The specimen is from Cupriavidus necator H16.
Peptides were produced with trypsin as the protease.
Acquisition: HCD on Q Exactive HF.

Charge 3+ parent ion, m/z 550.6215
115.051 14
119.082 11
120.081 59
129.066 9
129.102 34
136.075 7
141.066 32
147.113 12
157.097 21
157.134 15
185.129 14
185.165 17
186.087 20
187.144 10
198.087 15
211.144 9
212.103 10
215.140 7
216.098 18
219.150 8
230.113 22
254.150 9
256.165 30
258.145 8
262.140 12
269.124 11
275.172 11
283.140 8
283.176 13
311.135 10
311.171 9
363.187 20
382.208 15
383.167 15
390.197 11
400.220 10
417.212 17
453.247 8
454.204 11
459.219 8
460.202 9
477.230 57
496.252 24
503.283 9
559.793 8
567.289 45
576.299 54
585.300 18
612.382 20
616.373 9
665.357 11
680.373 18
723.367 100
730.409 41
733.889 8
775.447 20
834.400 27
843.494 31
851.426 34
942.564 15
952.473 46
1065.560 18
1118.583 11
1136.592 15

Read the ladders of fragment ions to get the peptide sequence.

The precursor at m/z 550.6215 with charge 3+ has a neutral mass of 1648.843 Da.

y series from the C-terminal end, starting value H2O + H+ (19.018):
y1 147.113: +128.095 = K
y2 262.140: +115.027 = D
y3 363.187: +101.047 = T
y4 477.230: +114.043 = N
y5 576.299: +99.069 = V
y6 723.367: +147.068 = F
y7 851.426: +128.059 = Q
y8 952.473: +101.047 = T
y9 1065.560: +113.087 = L/I
y10 1136.592: +71.032 = A
The last y ion falls 513.26 short of MH+, which corresponds to unidentified residues

In the b series, reading runs from the N-terminus and begins at a proton (1.007):
b ion 115.051: +114.044 = tentatively N, or G + G
b ion 186.087: +71.036 = A
b ion 585.300: +399.213 = unidentified residues

Joining the ladders at b 186.087 and y 1136.592: 328.18 = unidentified residues

The steps fix [gap 114.044]A[gap 328.18]ALTQFVNTDK, where a mass stands for residues that they leave open. L is written for L/I.

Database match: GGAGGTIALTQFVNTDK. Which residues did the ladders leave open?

114.044 = GG (calculated 114.043)
328.18 = GGTI (calculated 328.175)
Peptide mass: 1648.842 Da (calculated).

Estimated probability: 0.99
Marked peaks: 723.367 y6+ | 120.081 Imm-F | 477.230 y4+ | 576.299 y5+ | 952.473 y8+ | 567.289 b8-H2O+ | 851.426 y7+ | 129.102 y1-H2O+ | 834.400 y7-NH3+ | 496.252 b7-H2O+ | 230.113 y4-H2O++ | 363.187 y3+ | 186.087 b3+ | 216.098 internal NT | 680.373 b9-H2O+ | 585.300 b8+ | 1065.560 y9+ | 417.212 y7-H2O++ | 198.087 internal NT-H2O | 1136.592 y10+ | 157.134 internal IA-CO | 383.167 b6-H2O+ | 115.051 b2+ | 185.129 internal IA | 147.113 y1+ | 262.140 y2+ | 1118.583 y10-H2O+ | 187.144 internal TI-CO | 129.066 internal GA | 460.202 y4-NH3+ | 459.219 y4-H2O+ | 559.793 y10-H2O++ | 215.140 internal TI